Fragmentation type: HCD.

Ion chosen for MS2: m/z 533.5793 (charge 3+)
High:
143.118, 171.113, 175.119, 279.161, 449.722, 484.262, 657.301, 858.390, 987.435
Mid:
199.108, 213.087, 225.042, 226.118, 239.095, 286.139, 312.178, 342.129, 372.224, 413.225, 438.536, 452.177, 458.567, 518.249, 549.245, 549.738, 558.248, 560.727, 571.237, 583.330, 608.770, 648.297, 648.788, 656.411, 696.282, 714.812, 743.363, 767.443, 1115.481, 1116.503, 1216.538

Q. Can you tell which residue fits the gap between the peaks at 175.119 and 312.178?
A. The two peaks differ by 137.059; this matches histidine (H), residue mass 137.059.

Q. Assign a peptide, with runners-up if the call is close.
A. {"GLDPTQEDC[Carbamidomethyl]VATHR": "99%"}

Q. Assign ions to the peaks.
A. 143.118 a2+ | 657.301 y11++ | 484.262 y4+ | 171.113 b2+ | 987.435 y8+ | 858.390 y7+ | 175.119 y1+ | 413.225 y3+ | 608.770 y10++ | 743.363 y6+ | 714.812 y12++ | 199.108 PT internal | 549.738 y9-NH3++ | 286.139 b3+ | 571.237 PTQED internal | 438.536 y11+++ | 583.330 y5+ | 549.245 y9-H2O++ | 1216.538 y10+ | 558.248 y9++ | 312.178 y2+ | 213.087 DP internal | 648.788 y11-NH3++ | 648.297 y11-H2O++